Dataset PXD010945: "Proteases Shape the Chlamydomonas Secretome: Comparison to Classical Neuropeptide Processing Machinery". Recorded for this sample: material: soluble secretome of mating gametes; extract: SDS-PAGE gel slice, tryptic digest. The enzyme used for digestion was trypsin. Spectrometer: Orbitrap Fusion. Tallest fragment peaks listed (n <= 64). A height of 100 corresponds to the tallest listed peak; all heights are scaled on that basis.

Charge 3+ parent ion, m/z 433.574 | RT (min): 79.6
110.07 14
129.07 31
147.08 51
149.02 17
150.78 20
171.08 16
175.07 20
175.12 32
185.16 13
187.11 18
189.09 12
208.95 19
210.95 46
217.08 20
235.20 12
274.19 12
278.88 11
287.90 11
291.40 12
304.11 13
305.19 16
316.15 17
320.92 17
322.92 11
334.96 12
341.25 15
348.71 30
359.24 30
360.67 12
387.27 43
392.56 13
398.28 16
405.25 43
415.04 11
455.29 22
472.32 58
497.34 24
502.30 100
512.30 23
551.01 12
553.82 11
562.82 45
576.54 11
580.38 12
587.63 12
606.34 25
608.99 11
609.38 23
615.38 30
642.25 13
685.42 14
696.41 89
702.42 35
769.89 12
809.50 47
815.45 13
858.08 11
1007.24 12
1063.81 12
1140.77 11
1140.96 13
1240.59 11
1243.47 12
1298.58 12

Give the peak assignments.
y6 = 696.41 | y4 = 472.32 | a2 = 147.08 | y7 = 809.50 | y10^2 = 562.82 | y7^2 = 405.25 | y1 = 175.12 | y6^2 = 348.71 | y3 = 359.24 | y11^2 = 606.34 | y5 = 609.38 | y9^2 = 512.30 | internal TD = 217.08 | b2 = 175.07 | internal TDV = 316.15 | y5^2 = 305.19 | internal ST-18 = 171.08 | Imm-H = 110.07 | internal STD = 304.11 | internal ST = 189.09 | y10-18^2 = 553.82

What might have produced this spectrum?
SSTDVLSHLAIR (99%)

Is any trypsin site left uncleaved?
None were missed.

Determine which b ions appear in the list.
b2.

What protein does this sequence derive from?
Uncharacterized protein (CHLRE_07g332300v5, A0A2K3DJX6), residues 708 to 719.